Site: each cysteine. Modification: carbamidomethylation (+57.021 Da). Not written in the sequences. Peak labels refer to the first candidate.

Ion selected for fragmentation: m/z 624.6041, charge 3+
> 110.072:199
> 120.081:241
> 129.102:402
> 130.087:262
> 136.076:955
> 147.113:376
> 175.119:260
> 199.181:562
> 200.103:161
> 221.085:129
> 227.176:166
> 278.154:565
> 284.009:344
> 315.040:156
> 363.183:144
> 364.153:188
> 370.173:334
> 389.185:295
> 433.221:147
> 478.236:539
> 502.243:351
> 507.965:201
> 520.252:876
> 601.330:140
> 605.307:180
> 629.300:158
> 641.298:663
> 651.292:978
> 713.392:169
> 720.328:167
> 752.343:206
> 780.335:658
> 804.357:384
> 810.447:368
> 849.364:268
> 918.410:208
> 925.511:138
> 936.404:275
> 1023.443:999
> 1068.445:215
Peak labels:
147.113  y1 +K
278.154  y2 +M
478.236  y4 +AE
641.298  y5 +Y
804.357  y6 +Y
918.410  y7 +N
433.221  b3 +REF
520.252  b4 +S
651.292  b5 +M
780.335  b6 +E
1068.445  b9 +SSN
129.102  y1-H2O
130.087  y1-NH3
389.185  y3-H2O
502.243  b4-H2O
849.364  b7-H2O
752.343  a6
936.404  parent 2+
364.153  int. EFS
120.081  immonium F
136.076  immonium Y
Plausible peptides:
- REFSMESSNYYAEMK (0.99)
Elemental formula: C80H118N20O28S2 | Monoisotopic mass: 1870.7866 Da | Backbone bonds with an ion: 10 of 14 | Species: Homo sapiens | Measured neutral mass: 1870.790 Da | Stretches of unproven order: R1-F3, A12-E13

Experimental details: The sample derives from Homo sapiens. Note that fragmentation was by HCD.